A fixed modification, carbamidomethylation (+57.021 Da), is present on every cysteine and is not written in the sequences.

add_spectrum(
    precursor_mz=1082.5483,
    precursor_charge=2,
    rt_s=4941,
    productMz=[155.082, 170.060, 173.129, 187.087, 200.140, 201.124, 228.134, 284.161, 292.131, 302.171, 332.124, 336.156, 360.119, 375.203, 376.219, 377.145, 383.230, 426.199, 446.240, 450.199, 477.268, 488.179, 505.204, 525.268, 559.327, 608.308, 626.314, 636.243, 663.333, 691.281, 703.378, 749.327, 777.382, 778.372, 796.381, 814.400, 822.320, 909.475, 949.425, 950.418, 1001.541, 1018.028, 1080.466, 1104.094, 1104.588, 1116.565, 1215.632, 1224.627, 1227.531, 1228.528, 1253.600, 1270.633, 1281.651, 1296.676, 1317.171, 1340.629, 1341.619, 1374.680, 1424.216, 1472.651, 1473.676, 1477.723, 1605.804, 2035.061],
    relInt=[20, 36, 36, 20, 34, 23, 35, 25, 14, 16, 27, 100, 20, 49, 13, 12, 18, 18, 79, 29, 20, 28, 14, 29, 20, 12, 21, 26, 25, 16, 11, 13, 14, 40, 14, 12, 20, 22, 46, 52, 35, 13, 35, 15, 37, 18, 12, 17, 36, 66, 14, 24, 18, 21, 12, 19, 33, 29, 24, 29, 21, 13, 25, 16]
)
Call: NIFAIPAEQVTSTITQNPGY, probability 0.90
PTMs: none | Explained intensity: 25% | Bonds covered: 6 of 19 | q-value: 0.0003 | Measured neutral mass: 2163.082 Da
Interpreted peaks:
336.156 y3
446.240 b4
375.203 b3
228.134 b2
200.140 a2
525.268 internal-PAEQV
450.199 y4
626.314 internal-PAEQVT
559.327 b5
426.199 internal-PAEQ
Likely interfering peptide: TVTVVDANGNEIGTASIKDFVDGLQNQINSK (3+, m/z 1083.22): b2 201.124, b3 302.171, y6 703.378, y9 1001.541, y10 1116.565, y11 1215.632, b13 1270.633, y13 1477.723, y19 2035.061

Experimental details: Species: Segatella baroniae B14. Sample conditions: strain: B14; material: cells; medium: M2-B. The digesting enzyme was trypsin. Fragmentation by HCD; spectra measured on Q Exactive HF.